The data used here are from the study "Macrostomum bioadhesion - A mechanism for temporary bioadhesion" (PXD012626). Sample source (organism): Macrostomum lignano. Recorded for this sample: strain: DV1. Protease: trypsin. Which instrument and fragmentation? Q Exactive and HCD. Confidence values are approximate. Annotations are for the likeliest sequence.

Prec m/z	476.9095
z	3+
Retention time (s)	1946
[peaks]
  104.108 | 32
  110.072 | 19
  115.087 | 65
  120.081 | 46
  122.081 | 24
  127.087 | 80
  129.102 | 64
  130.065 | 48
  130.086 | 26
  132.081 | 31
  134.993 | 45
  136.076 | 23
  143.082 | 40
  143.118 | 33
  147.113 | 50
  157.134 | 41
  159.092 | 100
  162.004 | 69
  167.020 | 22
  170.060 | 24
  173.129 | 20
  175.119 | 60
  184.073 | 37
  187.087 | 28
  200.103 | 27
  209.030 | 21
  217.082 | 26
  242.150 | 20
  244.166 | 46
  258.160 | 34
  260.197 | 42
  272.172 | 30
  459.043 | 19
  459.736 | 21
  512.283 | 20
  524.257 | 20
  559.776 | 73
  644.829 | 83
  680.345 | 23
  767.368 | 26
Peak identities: 147.113 (y_1 +K) | 260.197 (y_2 +I) | 512.283 (y_4 +HD) | 129.102 (y_1-H2O) | 130.086 (y_1-NH3) | 258.160 (a_2) | 110.072 (immonium H) | 159.092 (immonium W)
Proposed peptide: VWTDSSIQHDIK, probability 0.90
Molecular formula: C63H97N17O21
Intensity explained: 23%
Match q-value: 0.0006
Neutral mass: 1427.707 Da
Residues the ladder does not order: V1-Q8, H9-D10